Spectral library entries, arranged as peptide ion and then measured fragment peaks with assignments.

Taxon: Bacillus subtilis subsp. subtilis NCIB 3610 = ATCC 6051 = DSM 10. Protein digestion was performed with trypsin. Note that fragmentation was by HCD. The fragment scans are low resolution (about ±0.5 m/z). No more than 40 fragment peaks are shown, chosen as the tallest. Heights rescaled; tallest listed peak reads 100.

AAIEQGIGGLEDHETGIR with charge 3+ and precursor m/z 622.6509
1. 211.15 8
2. 215.13 14
3. 240.12 14
4. 243.20 19
5. 256.19 21 (b3)
6. 297.19 16
7. 315.16 11
8. 345.30 9 (y3)
9. 357.00 16
10. 382.13 12
11. 385.17 8 (b4)
12. 396.24 9
13. 414.45 10 (y7²⁺)
14. 446.26 18 (y4)
15. 469.97 8
16. 478.89 8 (y8²⁺)
17. 488.88 10
18. 535.51 9 (y9²⁺)
19. 564.04 24 (y10²⁺)
20. 575.52 24
21. 592.55 100 (y11²⁺)
22. 648.80 11 (y12²⁺)
23. 668.72 8
24. 677.66 74 (y13²⁺)
25. 712.28 30 (y6)
26. 713.33 14 (y6 isotope)
27. 724.05 8
28. 733.10 78
29. 741.94 10
30. 788.76 15
31. 797.40 37 (b9)
32. 806.30 30 (y15²⁺)
33. 827.28 16 (y7)
34. 828.25 9 (y7 isotope)
35. 832.32 10
36. 956.45 19 (y8)
37. 957.48 11 (y8 isotope)
38. 1183.53 28 (y11)
39. 1184.57 29
40. 1185.64 8
Probability correct: 99%